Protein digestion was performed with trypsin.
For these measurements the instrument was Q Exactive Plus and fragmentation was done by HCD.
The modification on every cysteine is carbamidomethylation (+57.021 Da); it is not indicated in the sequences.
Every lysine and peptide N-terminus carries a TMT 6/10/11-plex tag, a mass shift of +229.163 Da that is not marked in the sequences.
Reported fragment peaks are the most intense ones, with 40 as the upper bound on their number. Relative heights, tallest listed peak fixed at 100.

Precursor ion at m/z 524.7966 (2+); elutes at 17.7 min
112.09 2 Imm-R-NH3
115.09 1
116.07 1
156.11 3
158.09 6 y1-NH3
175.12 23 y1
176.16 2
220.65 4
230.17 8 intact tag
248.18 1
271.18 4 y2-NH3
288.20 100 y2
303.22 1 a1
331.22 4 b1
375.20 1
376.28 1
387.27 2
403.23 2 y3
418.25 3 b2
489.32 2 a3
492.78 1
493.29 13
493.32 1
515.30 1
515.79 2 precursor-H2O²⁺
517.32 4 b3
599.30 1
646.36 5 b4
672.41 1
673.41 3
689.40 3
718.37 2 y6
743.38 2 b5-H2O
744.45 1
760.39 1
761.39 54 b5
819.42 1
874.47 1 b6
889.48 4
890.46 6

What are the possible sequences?
TSVEDLR
Conf.: 0.99

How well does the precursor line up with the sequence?
The m/z calculates to 524.7954, so the error is +2.2 ppm.

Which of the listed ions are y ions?
y1, y2, y3 and y6.

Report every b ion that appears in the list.
b1, b2, b3, b4, b5 and b6.

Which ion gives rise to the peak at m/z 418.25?
The signal at m/z 418.25 corresponds to b2, namely the first 2 residues (TS), charge 1+.